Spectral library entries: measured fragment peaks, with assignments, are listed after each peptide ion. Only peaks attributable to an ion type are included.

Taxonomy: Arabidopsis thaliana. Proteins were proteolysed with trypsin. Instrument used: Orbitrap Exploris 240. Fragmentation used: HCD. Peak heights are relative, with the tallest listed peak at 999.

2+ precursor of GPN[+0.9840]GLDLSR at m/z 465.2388
127.087 999 a2
143.118 47 int GL-28
155.082 285 b2
171.113 21 int GL
175.119 135 y1
185.093 25 int PN[+0.9840]-28
213.088 79 int PN[+0.9840]
245.124 32 y2-17
262.152 139 y2
270.109 83 b3
375.236 214 y3
427.727 37 y8-18(2+)
436.728 392 y8(2+)
456.233 27 precursor-18(2+)
490.263 172 y4
603.348 133 y5
660.368 286 y6
757.389 54 y7-18
758.369 87 y7-17
775.397 983 y7
P(correct): 99%

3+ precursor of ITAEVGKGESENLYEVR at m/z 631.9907
136.076 607 Imm-Y
175.119 407 y1
187.145 999 a2
197.129 344 b2-18
215.140 710 b2
268.166 229 b3-18
274.188 298 y2
302.136 215 int TAE
566.296 501 y4
690.844 429 y12(2+)
740.381 288 y13(2+)
793.427 200 y6
804.907 235 y14(2+)
840.421 696 y15(2+)
890.945 587 y16(2+)
1009.493 263 y8
1195.566 746 y10
1380.694 199 y12
P(correct): 99%

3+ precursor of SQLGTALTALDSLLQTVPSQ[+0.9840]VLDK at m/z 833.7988
129.103 128 y1-18
147.113 135 y1
199.072 88 b2-17
216.098 645 b2
262.139 57 y2
298.142 74 int LDS-18
301.188 80 a3
314.138 77 int PSQ[+0.9840]
316.148 90 int LDS
329.183 114 b3
375.224 62 y3
394.213 118 y7(2+)
474.292 72 y4
540.276 102 b6-18
641.317 94 int PSQ[+0.9840]VLD
787.424 999 y7
825.439 100 b9-18
843.466 77 b9
886.498 245 y8
987.539 207 y9
988.541 234 y9 iso1
1071.563 70 b11
1098.583 92 y10-17
1115.600 192 y10
P(correct): 95%